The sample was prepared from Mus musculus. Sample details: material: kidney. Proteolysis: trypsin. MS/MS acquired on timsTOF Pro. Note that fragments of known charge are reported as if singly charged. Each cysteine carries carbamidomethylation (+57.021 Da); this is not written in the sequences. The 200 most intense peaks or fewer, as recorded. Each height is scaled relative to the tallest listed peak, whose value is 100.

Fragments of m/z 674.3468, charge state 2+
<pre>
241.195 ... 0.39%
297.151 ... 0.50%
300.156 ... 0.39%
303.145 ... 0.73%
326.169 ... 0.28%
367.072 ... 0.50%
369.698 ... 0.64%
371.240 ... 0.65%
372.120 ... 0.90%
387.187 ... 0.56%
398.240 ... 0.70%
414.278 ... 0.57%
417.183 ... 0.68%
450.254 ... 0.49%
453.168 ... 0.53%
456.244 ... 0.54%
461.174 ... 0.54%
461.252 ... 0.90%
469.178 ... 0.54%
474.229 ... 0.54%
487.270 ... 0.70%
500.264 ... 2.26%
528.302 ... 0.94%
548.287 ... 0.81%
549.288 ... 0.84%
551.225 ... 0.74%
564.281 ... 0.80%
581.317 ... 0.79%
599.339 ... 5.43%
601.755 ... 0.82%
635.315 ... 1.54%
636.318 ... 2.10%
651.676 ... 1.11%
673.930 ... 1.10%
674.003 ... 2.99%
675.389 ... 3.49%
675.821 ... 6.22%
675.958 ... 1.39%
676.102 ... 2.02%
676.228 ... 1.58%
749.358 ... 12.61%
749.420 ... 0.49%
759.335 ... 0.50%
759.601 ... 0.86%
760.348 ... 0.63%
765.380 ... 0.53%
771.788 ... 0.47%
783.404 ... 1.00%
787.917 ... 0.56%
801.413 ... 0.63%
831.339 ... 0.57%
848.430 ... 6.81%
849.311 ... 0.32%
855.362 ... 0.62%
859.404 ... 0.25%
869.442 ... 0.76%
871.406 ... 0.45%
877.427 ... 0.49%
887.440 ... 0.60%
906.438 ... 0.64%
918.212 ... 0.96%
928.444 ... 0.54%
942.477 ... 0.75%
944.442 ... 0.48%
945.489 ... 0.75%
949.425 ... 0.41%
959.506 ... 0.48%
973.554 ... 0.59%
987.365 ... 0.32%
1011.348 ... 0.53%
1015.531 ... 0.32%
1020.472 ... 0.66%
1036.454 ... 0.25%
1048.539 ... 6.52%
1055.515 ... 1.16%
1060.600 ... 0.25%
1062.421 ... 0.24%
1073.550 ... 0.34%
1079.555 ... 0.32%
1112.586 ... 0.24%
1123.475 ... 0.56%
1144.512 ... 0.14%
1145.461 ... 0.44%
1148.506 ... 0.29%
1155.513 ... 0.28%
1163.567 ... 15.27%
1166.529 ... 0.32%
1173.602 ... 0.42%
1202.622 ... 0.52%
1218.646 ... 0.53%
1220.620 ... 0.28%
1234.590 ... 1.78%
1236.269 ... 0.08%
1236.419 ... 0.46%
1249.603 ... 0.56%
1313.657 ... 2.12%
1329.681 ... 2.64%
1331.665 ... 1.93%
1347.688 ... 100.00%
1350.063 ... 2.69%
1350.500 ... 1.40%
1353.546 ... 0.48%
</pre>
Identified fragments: y3 +WQK = 461.252 | y4 +S = 548.287 | y5 +S = 635.315 | y6 +N = 749.358 | y7 +V = 848.430 | y8 +K(+72.02) = 1048.539 | y9 +D = 1163.567 | y10 +A = 1234.590 | b3 +LAD = 300.156 | b4 +K(+72.02) = 500.264 | b5 +V = 599.339 | b8 +NSS = 887.440 | b8-H2O = 869.442 | b9-H2O = 1055.515 | prec = 1347.688 | ADK(+72.02) internal = 387.187
Candidates, best first:
- LADK(+72.02)VNSSWQK, probable, 90%
Modifications: lactylation on K4; Chemical formula: C59H94N16O20; Theoretical neutral mass: 1346.6830 Da; Share of listed intensity explained: 69%; Protein: Pyridoxal phosphate homeostasis protein (Plpbp, Q9Z2Y8); Protein's organism: Mus musculus; Precursor neutral mass: 1346.679 Da